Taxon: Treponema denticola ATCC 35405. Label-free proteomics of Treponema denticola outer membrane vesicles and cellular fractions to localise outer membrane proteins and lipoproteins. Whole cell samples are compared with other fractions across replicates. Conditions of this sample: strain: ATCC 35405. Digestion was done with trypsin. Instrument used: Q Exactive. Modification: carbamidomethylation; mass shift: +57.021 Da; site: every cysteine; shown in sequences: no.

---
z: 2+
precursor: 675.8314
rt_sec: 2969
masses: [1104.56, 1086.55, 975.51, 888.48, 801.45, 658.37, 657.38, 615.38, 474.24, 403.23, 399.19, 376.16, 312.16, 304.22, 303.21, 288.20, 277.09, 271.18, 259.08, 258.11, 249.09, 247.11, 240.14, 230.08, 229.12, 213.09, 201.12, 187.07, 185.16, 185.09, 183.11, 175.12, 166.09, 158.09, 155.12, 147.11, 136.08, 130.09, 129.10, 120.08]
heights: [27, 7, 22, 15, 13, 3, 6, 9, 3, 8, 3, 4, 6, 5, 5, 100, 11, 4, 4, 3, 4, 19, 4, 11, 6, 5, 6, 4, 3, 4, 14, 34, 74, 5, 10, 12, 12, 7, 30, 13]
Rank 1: VM(+15.99)ESSGELVDIR
Estimated probability: 0.99
Close rivals: -
Mods: oxidation on M2; Calculated monoisotopic mass: 1349.6497 Da; Explained intensity: 61%; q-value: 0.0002; Taxon: Treponema denticola; Observed mass: 1349.648 Da; Order not fixed by the main ion series: V1-M2, G6-E7, L8-V9
Peak annotations: y1-NH3 (158.09); y1 (175.12); b2-CH4SO (183.11); GE internal (187.07); DI-CO internal (201.12); DI internal (229.12); b2 (247.11); M(+15.99)E-CO internal (249.09); M(+15.99)E-H2O internal (259.08); y2-NH3 (271.18); M(+15.99)E internal (277.09); y2 (288.20); b3-CH4SO (312.16); b3 (376.16); b4-CH4SO (399.19); y3 (403.23); y5 (615.38); y7 (801.45); y8 (888.48); y9 (975.51); y10-H2O (1086.55); y10 (1104.56)